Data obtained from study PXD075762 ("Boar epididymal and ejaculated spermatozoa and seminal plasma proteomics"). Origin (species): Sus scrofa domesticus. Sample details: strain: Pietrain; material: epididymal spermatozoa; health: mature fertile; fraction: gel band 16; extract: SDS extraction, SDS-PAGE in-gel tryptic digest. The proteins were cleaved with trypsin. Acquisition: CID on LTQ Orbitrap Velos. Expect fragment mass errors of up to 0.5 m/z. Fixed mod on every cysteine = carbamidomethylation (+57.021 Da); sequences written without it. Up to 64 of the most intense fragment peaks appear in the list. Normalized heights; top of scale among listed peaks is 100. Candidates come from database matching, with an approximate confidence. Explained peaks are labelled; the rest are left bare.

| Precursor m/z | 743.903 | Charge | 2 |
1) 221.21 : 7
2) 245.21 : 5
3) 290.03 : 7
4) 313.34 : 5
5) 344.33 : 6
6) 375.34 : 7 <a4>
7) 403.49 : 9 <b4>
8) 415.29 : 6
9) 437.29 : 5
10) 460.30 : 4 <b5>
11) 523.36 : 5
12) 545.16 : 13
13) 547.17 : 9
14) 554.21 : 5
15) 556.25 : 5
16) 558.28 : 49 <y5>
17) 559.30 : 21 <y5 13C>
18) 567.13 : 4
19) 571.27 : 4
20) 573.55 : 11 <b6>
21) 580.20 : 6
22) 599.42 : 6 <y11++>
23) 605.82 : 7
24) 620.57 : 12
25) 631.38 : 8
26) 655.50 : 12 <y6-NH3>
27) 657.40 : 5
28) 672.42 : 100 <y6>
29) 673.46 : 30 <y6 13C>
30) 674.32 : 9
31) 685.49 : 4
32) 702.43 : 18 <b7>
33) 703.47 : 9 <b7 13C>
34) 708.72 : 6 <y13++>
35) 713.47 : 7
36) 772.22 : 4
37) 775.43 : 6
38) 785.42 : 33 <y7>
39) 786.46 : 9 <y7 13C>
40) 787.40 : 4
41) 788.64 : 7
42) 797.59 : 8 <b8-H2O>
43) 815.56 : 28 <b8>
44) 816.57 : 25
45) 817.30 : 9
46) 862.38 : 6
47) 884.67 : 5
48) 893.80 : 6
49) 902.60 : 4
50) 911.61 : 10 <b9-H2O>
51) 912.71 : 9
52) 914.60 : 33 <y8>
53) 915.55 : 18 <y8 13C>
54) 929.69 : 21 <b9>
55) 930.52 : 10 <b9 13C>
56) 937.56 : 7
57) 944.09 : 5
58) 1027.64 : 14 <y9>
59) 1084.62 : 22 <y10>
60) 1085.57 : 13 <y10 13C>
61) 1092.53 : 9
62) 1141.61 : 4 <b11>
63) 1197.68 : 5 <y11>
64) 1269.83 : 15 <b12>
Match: AAFLGLELNPDQAK
Match confidence: 90%
Other candidates: nothing close
Formula: C67H107N17O21; Explained intensity: 68%; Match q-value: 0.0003; Precursor neutral mass: 1485.791 Da; Residues whose order the peaks leave open: A2-F3, P10-D11, A13-K14